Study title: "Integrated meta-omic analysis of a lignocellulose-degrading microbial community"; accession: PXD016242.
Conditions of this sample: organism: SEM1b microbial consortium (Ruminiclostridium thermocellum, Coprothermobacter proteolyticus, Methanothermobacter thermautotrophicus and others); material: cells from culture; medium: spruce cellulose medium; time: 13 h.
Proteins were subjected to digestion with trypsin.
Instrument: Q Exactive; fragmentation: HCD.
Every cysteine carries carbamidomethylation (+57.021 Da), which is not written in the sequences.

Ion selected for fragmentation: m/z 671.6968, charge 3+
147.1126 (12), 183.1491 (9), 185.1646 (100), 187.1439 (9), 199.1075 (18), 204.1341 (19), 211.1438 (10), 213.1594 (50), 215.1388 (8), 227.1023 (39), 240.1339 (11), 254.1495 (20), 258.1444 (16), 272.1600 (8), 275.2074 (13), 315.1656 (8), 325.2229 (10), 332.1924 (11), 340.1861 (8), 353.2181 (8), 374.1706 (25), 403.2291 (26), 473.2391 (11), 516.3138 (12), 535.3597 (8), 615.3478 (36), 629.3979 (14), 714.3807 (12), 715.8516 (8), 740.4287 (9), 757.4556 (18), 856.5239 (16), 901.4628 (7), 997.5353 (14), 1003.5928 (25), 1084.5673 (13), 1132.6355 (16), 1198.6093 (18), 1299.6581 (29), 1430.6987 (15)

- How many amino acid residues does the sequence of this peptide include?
  The peptide is 18 residues long.

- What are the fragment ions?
  147.11	y1 +K
275.21	y2 +K
535.36	y4 +FL
997.54	y8
1084.57	y9 +S
1198.61	y10 +N
1299.66	y11 +T
1430.70	y12 +M
715.85	y12(2+)
213.16	b2 +LV
185.16	a2
240.13	internal VGT-18
254.15	internal GTL-18
258.14	internal VGT
272.16	internal GTL

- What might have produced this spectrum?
  LVVGTLMTNSGFEEFLKK
Confidence: near certain